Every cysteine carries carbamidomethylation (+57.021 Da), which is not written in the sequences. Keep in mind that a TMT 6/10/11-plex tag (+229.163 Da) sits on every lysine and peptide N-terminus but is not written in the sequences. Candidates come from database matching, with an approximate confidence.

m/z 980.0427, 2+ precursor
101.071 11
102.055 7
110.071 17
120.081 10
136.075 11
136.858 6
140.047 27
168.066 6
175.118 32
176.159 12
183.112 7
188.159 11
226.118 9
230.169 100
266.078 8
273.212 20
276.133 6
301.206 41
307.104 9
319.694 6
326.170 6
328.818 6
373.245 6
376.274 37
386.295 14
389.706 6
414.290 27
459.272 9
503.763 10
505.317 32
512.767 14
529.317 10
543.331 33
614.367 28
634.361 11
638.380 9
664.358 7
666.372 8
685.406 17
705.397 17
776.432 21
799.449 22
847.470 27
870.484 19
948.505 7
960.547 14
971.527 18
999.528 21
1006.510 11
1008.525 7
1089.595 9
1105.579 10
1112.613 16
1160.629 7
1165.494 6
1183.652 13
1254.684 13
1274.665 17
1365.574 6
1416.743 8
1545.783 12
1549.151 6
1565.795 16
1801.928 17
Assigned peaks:
- 102.055: E immonium
- 230.169: whole tag
- 273.212: a1
- 301.206: b1
- 376.274: y1
- 386.295: a2
- 414.290: b2
- 505.317: y2
- 543.331: b3
- 614.367: b4
- 634.361: y3
- 664.358: y11-H2O^2
- 685.406: b5
- 705.397: y4
- 776.432: y5
- 799.449: b6
- 847.470: y6
- 870.484: b7
- 960.547: y7
- 971.527: precursor-NH3^2
- 999.528: b8
- 1089.595: y8
- 1112.613: b9
- 1160.629: y9
- 1183.652: b10
- 1254.684: b11
- 1274.665: y10
- 1416.743: y12
- 1545.783: y13
- 1565.795: b14-H2O
Call: ALEAANAELAAAEEK (confident)
Modifications: only the fixed ones
Formula: C79[13C]8H145N19[15N]2O29
Calculated mass: 1958.0726 Da
Error: -0.9 ppm
Cleavages seen: 14 of 14
Source protein: AAA+ ATPase domain-containing protein (NEMVEDRAFT_v1g159788, A7RKK0)
Precursor neutral mass: 1958.071 Da
Order not fixed by the main ion series: none

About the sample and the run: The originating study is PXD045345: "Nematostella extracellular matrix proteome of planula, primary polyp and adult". Sampled organism(s): Nematostella vectensis. Sample conditions: material: decellularized mesoglea (extracellular matrix). The protease used was trypsin. Acquired on Q Exactive.